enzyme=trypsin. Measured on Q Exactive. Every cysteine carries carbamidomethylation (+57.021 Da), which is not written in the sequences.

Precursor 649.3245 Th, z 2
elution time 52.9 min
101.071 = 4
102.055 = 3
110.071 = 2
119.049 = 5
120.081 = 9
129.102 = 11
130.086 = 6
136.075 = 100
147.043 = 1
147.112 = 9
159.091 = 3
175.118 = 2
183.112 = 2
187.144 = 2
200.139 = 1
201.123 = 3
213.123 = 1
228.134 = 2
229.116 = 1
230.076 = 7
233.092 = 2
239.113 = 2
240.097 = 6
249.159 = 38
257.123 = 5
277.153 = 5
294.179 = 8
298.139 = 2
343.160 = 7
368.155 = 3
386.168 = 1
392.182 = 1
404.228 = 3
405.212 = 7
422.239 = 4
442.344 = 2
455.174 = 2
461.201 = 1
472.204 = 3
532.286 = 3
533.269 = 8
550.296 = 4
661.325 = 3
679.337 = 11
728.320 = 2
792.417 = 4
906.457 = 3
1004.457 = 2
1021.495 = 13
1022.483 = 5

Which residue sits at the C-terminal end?
It is lysine (K).

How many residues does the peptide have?
Residue count: 10.

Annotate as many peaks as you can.
147.112 -> y1 | 294.179 -> y2 | 422.239 -> y3 | 550.296 -> y4 | 679.337 -> y5 | 792.417 -> y6 | 906.457 -> y7 | 1021.495 -> y8 | 277.153 -> b2 | 392.182 -> b3 | 1004.457 -> b8 | 129.102 -> y1-H2O | 130.086 -> y1-NH3 | 404.228 -> y3-H2O | 405.212 -> y3-NH3 | 532.286 -> y4-H2O | 533.269 -> y4-NH3 | 661.325 -> y5-H2O | 249.159 -> a2 | 200.139 -> int. NL-CO | 201.123 -> int. LD-CO | 228.134 -> int. NL | 229.116 -> int. LD | 230.076 -> int. DN | 257.123 -> int. QQ | 343.160 -> int. LDN | 368.155 -> int. EQQ-H2O | 386.168 -> int. EQQ | 472.204 -> int. DNLE | 101.071 -> immonium Q | 102.055 -> immonium E | 120.081 -> immonium F | 136.075 -> immonium Y

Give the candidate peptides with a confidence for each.
YLDNLEQQFK
Probability: 0.99
Also possible: none found

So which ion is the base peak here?
The signal at m/z 136.075 is annotated immonium Y: the immonium ion of tyrosine.

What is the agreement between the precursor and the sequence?
A theoretical m/z of 649.3248 puts the error at -0.4 ppm.

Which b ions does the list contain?
b2, b3 and b8.